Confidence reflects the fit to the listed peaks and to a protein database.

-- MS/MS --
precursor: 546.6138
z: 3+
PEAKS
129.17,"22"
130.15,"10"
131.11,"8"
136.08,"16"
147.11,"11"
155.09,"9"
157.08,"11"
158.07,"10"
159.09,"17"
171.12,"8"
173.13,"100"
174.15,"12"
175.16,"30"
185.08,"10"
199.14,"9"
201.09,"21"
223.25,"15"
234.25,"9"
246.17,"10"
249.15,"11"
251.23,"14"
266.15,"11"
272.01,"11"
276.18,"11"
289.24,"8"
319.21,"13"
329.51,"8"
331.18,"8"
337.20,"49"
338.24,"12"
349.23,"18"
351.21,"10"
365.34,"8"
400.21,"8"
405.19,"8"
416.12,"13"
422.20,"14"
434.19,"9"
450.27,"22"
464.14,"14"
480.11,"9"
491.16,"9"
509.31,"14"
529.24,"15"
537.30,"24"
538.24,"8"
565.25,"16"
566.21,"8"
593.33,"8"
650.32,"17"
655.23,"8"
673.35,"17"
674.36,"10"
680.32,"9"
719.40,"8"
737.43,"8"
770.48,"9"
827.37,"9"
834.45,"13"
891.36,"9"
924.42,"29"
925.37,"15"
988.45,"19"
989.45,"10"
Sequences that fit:
1. SLAQHIPGPGSIEGM[+15.9949]K [0.99]
Calculated mass: 1636.8243 Da; Precursor mass error: -2.9 ppm
Annotation: 147.11 [y1], 173.13 [a2], 201.09 [b2], 351.21 [y3], 400.21 [b4], 509.31 [a5], 537.30 [b5], 538.24 [b5 isotope], 593.33 [y5], 650.32 [b6], 673.35 [b14^2+], 680.32 [y6], 834.45 [y8], 891.36 [y9], 988.45 [y10], 989.45 [y10 isotope]

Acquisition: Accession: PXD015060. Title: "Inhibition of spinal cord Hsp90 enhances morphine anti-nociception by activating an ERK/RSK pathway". The sample derives from Mus musculus. The instrument in this experiment was Orbitrap Fusion Lumos. Fragments were measured at unit resolution, so match them within 0.5 m/z.